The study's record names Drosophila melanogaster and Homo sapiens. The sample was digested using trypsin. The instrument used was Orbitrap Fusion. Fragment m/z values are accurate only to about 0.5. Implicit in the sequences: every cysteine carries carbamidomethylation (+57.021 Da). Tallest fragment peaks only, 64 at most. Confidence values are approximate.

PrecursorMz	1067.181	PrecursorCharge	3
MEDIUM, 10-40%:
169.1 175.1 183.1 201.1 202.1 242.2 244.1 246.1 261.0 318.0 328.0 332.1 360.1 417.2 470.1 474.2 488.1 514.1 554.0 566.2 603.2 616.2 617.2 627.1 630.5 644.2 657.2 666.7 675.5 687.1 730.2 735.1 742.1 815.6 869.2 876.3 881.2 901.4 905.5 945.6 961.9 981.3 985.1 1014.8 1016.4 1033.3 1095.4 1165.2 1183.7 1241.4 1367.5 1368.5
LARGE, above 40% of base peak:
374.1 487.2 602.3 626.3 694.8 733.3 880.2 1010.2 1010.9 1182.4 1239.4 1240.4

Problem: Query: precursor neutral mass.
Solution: Computed: 3198.521 Da. Method: (m/z − 1.00728) × 3.

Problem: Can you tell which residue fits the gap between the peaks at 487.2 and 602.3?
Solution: Here the gap is 115.1, a match for aspartate (D) with its residue mass of 115.0.

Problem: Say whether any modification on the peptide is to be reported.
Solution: No modification to report.

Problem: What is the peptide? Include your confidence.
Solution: QTPFGLNQFGGLAGMEALGAGSNTFMDLQAR (secure, 99%)

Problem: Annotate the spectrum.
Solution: y1 175.1; a2 202.1; y4 2+ 244.1; y2 246.1; y3 374.1; y4-NH3 470.1; b4 474.2; y4 487.2; y4 isotope 488.1; b5-NH3 514.1; y5 602.3; y5 isotope 603.2; b6-H2O 626.3; b6 644.2; y6 733.3; b8-NH3 869.2; y7 880.2; b19 2+ 945.6; y19-NH3 2+ or y19-H2O 2+ 961.9; y8 981.3; b9-NH3 1016.4; y9 1095.4; y10 1182.4; y11 1239.4; y11 isotope 1240.4; y13 1367.5; y13 isotope 1368.5

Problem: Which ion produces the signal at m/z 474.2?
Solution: The peak at m/z 474.2 is b4: the first 4 residues (QTPF), charge 1+.